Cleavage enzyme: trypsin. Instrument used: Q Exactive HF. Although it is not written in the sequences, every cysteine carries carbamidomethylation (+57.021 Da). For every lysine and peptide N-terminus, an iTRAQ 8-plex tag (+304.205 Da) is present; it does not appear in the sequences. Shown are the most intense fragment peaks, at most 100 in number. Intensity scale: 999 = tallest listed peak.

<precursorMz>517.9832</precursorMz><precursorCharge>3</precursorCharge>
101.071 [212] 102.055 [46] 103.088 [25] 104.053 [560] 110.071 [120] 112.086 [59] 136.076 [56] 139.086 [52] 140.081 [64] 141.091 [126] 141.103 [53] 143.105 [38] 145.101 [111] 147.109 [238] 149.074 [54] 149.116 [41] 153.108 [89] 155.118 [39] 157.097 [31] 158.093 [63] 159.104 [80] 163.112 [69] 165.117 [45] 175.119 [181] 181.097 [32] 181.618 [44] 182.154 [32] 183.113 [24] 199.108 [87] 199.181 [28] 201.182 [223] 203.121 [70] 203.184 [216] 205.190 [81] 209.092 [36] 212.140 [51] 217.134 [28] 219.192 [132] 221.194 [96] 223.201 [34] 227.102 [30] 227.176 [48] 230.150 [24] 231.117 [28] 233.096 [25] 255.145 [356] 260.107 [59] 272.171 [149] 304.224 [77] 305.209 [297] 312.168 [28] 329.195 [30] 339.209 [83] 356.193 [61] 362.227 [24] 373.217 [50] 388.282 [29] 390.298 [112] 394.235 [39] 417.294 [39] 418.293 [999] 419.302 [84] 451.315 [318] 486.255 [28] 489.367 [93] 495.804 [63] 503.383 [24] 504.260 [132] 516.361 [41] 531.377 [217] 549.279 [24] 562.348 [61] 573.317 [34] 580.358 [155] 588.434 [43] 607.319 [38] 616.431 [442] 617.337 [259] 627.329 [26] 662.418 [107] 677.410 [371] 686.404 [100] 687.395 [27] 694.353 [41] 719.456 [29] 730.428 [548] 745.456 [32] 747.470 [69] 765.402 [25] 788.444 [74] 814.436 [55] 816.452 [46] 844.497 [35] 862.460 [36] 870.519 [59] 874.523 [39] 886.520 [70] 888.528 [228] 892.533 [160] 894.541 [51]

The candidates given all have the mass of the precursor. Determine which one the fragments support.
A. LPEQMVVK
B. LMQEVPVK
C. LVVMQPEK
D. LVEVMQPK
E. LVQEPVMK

C, which is LVVMQPEK.

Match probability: 0.95
Matched peaks:
101.071 → imm(Q)
102.055 → imm(E)
104.053 → imm(M)
305.209 → cleaved tag
339.209 → y3²⁺
390.298 → a1
394.235 → y4-H2O²⁺
418.293 → b1
451.315 → y1
489.367 → a2
562.348 → y2-H2O
580.358 → y2
588.434 → a3
616.431 → b3
677.410 → y3
747.470 → b4
788.444 → y4-NH3